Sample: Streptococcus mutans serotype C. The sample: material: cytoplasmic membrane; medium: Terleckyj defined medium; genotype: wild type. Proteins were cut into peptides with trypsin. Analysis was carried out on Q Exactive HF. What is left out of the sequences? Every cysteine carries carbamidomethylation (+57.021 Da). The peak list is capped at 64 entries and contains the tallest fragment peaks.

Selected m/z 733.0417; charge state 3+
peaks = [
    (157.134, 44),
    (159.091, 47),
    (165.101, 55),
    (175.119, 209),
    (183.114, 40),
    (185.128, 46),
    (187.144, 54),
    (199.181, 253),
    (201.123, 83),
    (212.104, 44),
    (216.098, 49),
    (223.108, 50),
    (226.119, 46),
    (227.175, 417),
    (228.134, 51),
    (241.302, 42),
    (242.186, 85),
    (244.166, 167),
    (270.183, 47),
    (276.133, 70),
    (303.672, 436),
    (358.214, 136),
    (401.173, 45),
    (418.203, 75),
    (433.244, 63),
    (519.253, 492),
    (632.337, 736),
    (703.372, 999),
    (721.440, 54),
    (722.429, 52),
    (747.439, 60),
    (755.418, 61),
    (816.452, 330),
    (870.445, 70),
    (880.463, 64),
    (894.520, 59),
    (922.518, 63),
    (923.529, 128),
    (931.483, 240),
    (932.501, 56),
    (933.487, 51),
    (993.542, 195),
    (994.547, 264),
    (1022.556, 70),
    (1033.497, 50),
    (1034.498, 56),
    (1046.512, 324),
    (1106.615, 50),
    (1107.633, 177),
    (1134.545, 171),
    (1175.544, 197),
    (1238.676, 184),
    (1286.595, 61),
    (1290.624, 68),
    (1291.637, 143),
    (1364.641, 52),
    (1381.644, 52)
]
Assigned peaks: 175.119 (y1); 418.203 (y3); 519.253 (y4); 632.337 (y5); 703.372 (y6); 816.452 (y7); 931.483 (y8); 1046.512 (y9); 1175.544 (y10); 242.186 (b2); 747.439 (b6); 894.520 (b7); 1022.556 (b8); 1381.644 (b11); 401.173 (y3-NH3); 1286.595 (y11-NH3); 1033.497 (y17-H2O++); 1364.641 (b11-NH3); 157.134 (LA-CO internal); 185.128 (LA internal); 216.098 (TN internal); 276.133 (FQ internal)
Peptide: LKLYQTFQEN(deam)DLALTNER (0.99)
Mods: deamidation on N10; Chemical formula: C97H153N25O33; Precursor error: -1.4 ppm; Share of listed intensity explained: 52%; Backbone bonds with an ion: 12 of 17; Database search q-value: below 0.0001; Source protein: NAD(P)H-dependent oxidoreductase (IGS65_000725, A0AAX1K3V7); Position in protein: 118-135; Species: Streptococcus mutans; Observed mass: 2196.103 Da